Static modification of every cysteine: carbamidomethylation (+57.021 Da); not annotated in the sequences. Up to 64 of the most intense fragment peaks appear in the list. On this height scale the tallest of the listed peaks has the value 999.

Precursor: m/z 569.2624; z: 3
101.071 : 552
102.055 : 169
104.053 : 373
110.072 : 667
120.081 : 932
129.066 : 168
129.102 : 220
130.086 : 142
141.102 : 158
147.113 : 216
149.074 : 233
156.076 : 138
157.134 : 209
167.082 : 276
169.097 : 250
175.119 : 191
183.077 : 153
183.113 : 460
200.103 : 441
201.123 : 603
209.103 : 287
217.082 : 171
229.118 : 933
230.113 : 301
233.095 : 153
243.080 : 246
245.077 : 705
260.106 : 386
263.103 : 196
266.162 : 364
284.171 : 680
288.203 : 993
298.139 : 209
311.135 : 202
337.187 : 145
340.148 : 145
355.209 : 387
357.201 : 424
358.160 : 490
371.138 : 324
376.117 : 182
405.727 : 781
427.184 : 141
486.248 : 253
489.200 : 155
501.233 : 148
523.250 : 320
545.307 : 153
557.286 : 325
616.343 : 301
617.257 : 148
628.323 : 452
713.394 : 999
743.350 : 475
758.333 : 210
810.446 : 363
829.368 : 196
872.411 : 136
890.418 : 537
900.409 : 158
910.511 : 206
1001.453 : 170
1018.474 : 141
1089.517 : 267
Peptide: LDEMQAQFDAAMAHK (99%)
Mods: none | Calculated mass: 1704.7600 Da | Bonds covered: 13 of 14 | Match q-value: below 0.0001 | Order not shown by the fragments: L1-D2
Fragment matches:
101.071 : 552 imm. Q
102.055 : 169 imm. E
104.053 : 373 imm. M
110.072 : 667 imm. H
120.081 : 932 imm. F
129.066 : 168 ?
129.102 : 220 y1-H2O
130.086 : 142 y1-NH3
141.102 : 158 ?
147.113 : 216 y1
149.074 : 233 ?
156.076 : 138 ?
157.134 : 209 ?
167.082 : 276 ?
169.097 : 250 ?
175.119 : 191 ?
183.077 : 153 ?
183.113 : 460 ?
200.103 : 441 int. QA
201.123 : 603 a2
209.103 : 287 int. AH
217.082 : 171 int. DE-CO
229.118 : 933 b2
230.113 : 301 ?
233.095 : 153 ?
243.080 : 246 ?
245.077 : 705 int. DE
260.106 : 386 int. MQ
263.103 : 196 int. FD
266.162 : 364 y2-H2O
284.171 : 680 y2
288.203 : 993 ?
298.139 : 209 ?
311.135 : 202 ?
337.187 : 145 ?
340.148 : 145 b3-H2O
355.209 : 387 y3
357.201 : 424 ?
358.160 : 490 b3
371.138 : 324 ?
376.117 : 182 int. DEM
405.727 : 781 ?
427.184 : 141 ?
486.248 : 253 y4
489.200 : 155 b4
501.233 : 148 y9-NH3²⁺
523.250 : 320 ?
545.307 : 153 ?
557.286 : 325 y5
616.343 : 301 ?
617.257 : 148 b5
628.323 : 452 y6
713.394 : 999 ?
743.350 : 475 y7
758.333 : 210 ?
810.446 : 363 ?
829.368 : 196 ?
872.411 : 136 y8-H2O
890.418 : 537 y8
900.409 : 158 ?
910.511 : 206 ?
1001.453 : 170 y9-NH3
1018.474 : 141 y9
1089.517 : 267 y10

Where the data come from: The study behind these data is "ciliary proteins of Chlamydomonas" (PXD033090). The sample was taken from Chlamydomonas reinhardtii. Experimental condition: strain: 21gr (CC-1690, mt+); genotype: wild type; material: cilia. Enzymatic digestion was performed using trypsin. Instrument = Q Exactive HF; fragmentation = HCD.